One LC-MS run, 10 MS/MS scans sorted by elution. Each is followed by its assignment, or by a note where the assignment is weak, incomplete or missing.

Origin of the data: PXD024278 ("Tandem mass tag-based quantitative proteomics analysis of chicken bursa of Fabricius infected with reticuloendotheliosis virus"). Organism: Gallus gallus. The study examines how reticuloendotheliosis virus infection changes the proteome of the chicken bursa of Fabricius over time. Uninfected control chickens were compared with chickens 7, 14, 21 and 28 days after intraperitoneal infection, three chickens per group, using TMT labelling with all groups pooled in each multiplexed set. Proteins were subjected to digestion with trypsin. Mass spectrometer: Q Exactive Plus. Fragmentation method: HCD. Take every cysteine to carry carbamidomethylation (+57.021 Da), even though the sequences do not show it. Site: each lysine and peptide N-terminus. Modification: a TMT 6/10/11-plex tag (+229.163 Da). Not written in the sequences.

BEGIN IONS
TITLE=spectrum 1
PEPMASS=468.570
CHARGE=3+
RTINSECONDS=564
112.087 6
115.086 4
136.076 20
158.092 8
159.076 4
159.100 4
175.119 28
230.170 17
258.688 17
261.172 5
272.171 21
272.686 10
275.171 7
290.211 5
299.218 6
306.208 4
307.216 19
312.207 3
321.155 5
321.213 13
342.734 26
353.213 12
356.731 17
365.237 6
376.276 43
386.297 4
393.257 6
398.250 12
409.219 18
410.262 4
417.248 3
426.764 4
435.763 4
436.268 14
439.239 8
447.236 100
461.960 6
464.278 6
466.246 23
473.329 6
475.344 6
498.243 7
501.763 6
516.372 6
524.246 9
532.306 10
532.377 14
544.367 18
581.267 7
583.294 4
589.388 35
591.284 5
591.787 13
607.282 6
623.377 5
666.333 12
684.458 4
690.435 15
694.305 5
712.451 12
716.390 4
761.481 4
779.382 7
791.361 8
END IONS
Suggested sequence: YRPSM[Oxidation]DAYR (prob. 0.65); something else (prob. 0.35)
Identified fragments: {"imm(R-NH3)": 112.087, "imm(Y)": 136.076, "y(1)-NH3": 158.092, "y(1)": 175.119, "tag ion": 230.170, "b(2)++": 275.171, "y(2)-NH3": 321.155, "a(1)": 365.237, "y(3)": 409.219, "parent-CH4SO+++": 447.236, "b(6)++": 498.243, "y(4)": 524.246, "b(2)-NH3": 532.306, "y(5)-CH4SO": 607.282, "b(4)-NH3": 716.390}

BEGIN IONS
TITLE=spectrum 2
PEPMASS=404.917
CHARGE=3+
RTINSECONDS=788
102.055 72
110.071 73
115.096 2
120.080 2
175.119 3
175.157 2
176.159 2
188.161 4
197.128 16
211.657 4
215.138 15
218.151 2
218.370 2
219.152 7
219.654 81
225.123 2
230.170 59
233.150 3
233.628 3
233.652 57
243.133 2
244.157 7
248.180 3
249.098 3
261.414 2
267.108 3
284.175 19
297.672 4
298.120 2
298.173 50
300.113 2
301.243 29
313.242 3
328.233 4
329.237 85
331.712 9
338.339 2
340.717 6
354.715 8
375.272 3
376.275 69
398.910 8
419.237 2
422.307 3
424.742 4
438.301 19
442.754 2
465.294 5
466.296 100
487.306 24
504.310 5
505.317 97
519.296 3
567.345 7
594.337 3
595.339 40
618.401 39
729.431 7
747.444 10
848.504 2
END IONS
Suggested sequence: NPPGIEK (prob. 0.40); something else (prob. 0.60)
Identified fragments: {"imm(E)": 102.055, "tag ion": 230.170, "y(2)-H2O++": 244.157, "y(1)": 376.275, "parent-H2O+++": 398.910, "y(2)-H2O": 487.306, "y(2)": 505.317, "a(4)": 567.345, "b(4)": 595.339, "y(3)": 618.401}

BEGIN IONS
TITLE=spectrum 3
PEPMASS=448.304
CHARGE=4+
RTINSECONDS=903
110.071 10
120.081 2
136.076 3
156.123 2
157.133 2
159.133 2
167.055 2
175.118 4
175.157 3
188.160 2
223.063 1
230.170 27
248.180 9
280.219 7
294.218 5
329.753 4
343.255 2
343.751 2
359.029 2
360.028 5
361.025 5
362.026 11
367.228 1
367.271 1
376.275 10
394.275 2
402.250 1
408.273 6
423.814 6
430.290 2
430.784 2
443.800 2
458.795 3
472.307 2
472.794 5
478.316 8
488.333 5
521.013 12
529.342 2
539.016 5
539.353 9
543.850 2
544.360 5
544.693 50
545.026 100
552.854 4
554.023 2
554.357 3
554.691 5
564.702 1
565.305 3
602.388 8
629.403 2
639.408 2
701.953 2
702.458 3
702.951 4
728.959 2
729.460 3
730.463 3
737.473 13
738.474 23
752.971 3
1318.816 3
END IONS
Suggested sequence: KVEELKK (prob. 0.90)
Identified fragments: {"tag ion": 230.170, "b(1)++": 294.218, "b(2)++": 343.751, "y(2)++": 367.271, "y(1)": 376.275, "b(3)++": 408.273, "y(3)++": 423.814, "parent-H2O++++": 443.800, "b(6)+++": 472.307, "b(4)++": 472.794, "y(4)++": 488.333, "b(5)++": 529.342, "y(5)-H2O++": 543.850, "y(5)++": 552.854, "y(6)++": 602.388}

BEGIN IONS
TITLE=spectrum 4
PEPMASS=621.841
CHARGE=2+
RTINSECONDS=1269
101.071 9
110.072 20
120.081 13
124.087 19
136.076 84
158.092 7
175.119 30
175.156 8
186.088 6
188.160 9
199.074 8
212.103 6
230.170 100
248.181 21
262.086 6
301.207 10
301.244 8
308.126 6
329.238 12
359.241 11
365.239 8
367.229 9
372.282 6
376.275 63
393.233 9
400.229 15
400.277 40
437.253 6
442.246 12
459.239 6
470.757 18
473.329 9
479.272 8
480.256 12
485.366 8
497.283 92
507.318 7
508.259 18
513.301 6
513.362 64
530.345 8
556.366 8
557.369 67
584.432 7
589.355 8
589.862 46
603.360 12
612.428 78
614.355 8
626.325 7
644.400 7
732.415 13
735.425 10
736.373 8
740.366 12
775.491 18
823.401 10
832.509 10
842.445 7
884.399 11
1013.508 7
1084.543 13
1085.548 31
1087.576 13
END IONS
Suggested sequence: not identified

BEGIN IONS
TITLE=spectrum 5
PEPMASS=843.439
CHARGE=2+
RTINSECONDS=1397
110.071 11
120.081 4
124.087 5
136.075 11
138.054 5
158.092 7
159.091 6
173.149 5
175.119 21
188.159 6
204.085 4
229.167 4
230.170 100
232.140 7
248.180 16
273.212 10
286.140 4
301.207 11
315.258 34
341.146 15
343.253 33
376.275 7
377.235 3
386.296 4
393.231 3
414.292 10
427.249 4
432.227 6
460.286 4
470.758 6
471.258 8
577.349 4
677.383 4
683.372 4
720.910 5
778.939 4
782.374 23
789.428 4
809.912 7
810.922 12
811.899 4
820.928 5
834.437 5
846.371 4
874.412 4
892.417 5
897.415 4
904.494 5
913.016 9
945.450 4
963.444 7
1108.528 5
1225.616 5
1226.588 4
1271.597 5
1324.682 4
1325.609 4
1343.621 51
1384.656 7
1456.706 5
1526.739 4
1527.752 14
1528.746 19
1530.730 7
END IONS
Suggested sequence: IPSYVDSQGFSTR (prob. 0.70); something else (prob. 0.30)
Identified fragments: {"imm(F)": 120.081, "imm(Y)": 136.075, "y(1)-NH3": 158.092, "y(1)": 175.119, "tag ion": 230.170, "a(1)": 315.258, "b(1)": 343.253, "y(7)": 782.374, "parent-H2O++": 834.437, "b(6)": 904.494, "y(12)-H2O": 1325.609, "y(12)": 1343.621}

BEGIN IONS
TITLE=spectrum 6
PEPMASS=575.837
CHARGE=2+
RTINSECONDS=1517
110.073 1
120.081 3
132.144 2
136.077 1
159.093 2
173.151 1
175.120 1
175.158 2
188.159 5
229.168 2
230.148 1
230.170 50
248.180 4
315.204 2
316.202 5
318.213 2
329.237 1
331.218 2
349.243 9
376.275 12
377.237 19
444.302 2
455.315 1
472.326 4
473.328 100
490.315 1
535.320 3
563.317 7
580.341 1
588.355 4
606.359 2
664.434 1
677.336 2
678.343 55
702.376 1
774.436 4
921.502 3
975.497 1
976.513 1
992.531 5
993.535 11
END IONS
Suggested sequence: FWGSLRR (prob. 0.75); something else (prob. 0.25)
Identified fragments: {"imm(F)": 120.081, "imm(W)": 159.093, "y(1)": 175.120, "tag ion": 230.170, "y(2)": 331.218, "a(1)": 349.243, "b(1)": 377.237, "y(3)": 444.302, "a(2)": 535.320, "b(2)": 563.317, "y(5)": 588.355, "y(6)": 774.436}

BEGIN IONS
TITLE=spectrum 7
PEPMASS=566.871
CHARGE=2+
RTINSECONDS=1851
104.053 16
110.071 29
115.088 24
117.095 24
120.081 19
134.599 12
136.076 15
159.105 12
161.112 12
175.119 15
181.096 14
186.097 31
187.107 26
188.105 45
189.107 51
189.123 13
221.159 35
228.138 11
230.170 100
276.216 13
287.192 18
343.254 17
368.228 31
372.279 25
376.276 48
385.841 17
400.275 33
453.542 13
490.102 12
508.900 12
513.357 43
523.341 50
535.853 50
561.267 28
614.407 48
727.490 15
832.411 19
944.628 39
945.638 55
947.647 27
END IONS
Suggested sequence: unidentified

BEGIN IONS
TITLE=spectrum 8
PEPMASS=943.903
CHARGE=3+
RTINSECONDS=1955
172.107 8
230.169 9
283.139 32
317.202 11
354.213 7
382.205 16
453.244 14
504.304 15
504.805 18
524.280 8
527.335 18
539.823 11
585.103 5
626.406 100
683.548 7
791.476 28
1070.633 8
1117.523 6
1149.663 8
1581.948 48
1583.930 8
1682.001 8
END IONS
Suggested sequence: SPLVPGQVAAVPSTLLQAELKPR (prob. 0.90)
Identified fragments: {"tag ion": 230.169, "internal PGQ": 283.139, "b(1)": 317.202, "internal VPGQ": 382.205, "internal PGQVA": 453.244, "internal PGQVAA": 524.280, "b(3)": 527.335, "b(4)": 626.406, "y(12)++": 791.476, "y(7)": 1070.633, "b(10)": 1149.663, "y(12)": 1581.948}

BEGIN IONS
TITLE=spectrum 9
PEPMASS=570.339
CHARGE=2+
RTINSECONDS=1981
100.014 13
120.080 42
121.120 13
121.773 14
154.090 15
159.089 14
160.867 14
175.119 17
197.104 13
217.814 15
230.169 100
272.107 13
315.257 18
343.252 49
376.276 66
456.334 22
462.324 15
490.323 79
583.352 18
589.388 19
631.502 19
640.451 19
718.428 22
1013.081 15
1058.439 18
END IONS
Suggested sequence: no reliable match

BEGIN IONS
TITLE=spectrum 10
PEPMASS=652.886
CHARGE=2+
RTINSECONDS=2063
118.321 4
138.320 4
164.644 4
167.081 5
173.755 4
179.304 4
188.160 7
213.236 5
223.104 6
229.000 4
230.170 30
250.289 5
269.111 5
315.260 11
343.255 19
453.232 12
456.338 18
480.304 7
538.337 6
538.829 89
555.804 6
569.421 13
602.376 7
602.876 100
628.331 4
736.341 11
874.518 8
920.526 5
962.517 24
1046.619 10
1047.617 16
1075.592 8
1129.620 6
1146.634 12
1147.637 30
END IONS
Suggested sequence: LLLAESHHR (prob. 0.25); something else (prob. 0.75)
Identified fragments: {"tag ion": 230.170, "a(1)": 315.260, "b(1)": 343.255, "b(2)": 456.338, "b(3)": 569.421, "y(6)": 736.341, "y(8)": 962.517}